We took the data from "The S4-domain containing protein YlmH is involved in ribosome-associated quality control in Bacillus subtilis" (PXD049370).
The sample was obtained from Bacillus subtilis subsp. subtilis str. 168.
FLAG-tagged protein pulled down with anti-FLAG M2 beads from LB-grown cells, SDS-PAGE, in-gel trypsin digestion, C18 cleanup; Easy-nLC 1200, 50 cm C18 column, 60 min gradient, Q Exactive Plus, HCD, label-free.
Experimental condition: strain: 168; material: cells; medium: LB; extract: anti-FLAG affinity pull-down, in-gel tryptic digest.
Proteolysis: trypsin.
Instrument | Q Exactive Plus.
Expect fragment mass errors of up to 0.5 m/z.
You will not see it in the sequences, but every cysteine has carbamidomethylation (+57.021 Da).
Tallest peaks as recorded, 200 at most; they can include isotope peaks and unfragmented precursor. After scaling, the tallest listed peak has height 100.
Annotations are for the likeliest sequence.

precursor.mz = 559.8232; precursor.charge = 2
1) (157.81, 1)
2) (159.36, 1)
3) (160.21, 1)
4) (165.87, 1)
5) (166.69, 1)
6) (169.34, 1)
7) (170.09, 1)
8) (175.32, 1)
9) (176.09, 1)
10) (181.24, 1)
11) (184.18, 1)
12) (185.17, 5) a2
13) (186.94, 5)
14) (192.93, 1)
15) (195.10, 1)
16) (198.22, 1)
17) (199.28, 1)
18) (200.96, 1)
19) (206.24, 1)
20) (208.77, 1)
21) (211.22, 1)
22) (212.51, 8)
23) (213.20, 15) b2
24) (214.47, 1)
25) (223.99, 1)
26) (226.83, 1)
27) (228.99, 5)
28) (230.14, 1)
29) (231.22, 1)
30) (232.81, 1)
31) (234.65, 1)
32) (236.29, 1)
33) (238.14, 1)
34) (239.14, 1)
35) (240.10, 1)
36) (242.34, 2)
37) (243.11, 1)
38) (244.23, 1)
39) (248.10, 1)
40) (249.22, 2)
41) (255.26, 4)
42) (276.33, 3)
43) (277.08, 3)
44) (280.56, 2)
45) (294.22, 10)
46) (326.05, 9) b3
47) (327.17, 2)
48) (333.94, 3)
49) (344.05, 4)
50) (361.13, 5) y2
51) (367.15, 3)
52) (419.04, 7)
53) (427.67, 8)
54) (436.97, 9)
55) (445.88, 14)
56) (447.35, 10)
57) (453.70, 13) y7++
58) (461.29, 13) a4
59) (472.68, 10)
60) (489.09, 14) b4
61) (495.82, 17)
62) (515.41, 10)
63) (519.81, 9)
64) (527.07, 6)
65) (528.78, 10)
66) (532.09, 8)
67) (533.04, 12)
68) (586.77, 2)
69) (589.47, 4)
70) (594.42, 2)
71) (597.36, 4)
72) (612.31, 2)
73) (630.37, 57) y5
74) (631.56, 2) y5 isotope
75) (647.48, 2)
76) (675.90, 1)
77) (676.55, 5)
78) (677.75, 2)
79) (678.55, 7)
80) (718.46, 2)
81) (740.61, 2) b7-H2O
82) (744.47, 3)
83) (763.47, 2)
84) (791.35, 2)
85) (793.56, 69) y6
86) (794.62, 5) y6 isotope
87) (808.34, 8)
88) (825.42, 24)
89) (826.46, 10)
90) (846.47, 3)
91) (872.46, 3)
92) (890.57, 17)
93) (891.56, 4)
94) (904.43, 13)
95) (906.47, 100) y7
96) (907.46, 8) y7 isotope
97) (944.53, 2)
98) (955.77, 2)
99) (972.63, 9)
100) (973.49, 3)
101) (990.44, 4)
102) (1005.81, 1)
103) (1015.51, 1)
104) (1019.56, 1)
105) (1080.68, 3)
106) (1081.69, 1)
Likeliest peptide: VILYAPTWR - high
Modified residues: none; Elemental formula: C55H83N13O12; Monoisotopic mass: 1117.6284 Da; Precursor error: +3.1 ppm; Explained intensity: 47%; Bond coverage: 4 of 8; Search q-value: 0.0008; Source protein: Teichoic acid poly(glycerol phosphate) polymerase (tagF, P13485); Taxon: Bacillus subtilis; Precursor neutral mass: 1117.632 Da